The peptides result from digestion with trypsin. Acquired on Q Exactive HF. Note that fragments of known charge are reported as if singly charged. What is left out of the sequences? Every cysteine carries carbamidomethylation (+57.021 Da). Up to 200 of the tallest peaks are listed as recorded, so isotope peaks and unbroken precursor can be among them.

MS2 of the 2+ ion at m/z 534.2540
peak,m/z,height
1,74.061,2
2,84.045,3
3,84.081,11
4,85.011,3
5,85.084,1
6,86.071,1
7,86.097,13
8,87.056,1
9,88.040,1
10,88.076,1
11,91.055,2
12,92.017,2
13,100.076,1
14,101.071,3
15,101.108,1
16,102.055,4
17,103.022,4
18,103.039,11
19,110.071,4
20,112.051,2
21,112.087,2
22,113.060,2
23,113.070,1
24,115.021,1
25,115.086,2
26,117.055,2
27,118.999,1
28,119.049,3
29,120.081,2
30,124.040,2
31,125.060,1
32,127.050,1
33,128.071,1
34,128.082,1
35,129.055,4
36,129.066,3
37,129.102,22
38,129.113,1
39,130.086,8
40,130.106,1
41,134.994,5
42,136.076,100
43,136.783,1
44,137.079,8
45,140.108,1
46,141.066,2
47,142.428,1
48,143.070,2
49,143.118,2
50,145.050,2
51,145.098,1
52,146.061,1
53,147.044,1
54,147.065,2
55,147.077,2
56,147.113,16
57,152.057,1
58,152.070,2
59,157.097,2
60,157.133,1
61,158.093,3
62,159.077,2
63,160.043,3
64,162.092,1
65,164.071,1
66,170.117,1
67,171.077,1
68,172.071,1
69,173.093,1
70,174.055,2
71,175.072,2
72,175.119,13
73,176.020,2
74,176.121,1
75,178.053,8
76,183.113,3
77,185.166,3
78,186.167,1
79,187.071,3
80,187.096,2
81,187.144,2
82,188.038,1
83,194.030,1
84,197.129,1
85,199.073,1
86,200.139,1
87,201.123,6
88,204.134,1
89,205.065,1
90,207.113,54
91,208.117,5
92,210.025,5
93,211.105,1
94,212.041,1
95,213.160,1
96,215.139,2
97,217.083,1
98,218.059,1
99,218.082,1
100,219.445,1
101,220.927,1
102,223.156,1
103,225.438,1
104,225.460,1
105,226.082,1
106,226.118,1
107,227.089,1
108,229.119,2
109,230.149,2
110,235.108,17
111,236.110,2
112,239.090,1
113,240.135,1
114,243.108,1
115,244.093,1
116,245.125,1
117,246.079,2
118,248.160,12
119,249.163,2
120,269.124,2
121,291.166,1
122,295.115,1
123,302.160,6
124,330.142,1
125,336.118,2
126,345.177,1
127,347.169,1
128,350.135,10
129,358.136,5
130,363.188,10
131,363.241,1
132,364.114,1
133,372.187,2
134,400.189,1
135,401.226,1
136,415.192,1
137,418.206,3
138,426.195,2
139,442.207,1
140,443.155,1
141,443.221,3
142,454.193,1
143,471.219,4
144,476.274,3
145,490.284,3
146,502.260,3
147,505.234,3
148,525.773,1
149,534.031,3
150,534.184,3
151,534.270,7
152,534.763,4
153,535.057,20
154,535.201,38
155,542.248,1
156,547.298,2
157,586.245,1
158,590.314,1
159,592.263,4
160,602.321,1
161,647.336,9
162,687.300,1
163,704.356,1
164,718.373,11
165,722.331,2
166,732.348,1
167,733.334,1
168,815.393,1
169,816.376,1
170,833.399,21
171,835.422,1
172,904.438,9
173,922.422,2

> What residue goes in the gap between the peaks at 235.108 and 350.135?
They sit 115.027 apart, and that matches aspartate (D) (residue mass 115.027).

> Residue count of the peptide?
10 residues long.

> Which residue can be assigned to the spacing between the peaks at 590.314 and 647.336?
The gap is 57.022, which matches glycine (G), residue mass 57.021.

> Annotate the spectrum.
147.113: y1+ +K
248.160: y2+ +T
363.188: y3+ +D
476.274: y4+ +I
590.314: y5+ +N
647.336: y6+ +G
718.373: y7+ +A
833.399: y8+ +D
904.438: y9+ +A
235.108: b2+ +YA
350.135: b3+ +D
129.102: y1-H2O+
130.086: y1-NH3+
230.149: y2-H2O+
345.177: y3-H2O+
815.393: y8-H2O+
816.376: y8-NH3+
207.113: a2+
101.071: int. AG-CO
129.066: int. AG
159.077: int. AD-CO
172.071: int. GN
187.071: int. AD
199.073: int. DT-H2O
201.123: int. ID-CO
217.083: int. DT
229.119: int. ID
243.108: int. AGN
244.093: int. DAG
358.136: int. DAGN
74.061: imm(T)
84.081: imm(K-NH3)
86.097: imm(L/I)
87.056: imm(N)
88.040: imm(D)
101.108: imm(K)
136.076: imm(Y)
85.084: imm(K-NH3) 13C
130.106: y1-H2O+ 13C
137.079: imm(Y) 13C
208.117: a2+ 13C
236.110: b2+ 13C
249.163: y2+ 13C

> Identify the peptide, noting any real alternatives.
1) YADAGNIDTK: firm, 99%

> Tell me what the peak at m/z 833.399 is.
The identity of the m/z 833.399 peak is y8+: the last 8 residues (DAGNIDTK), charge 1+.

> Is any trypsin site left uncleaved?
None were missed.

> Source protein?
Exosome complex component RRP43 (RRP43, P25359, Saccharomyces cerevisiae), residues 62 to 71.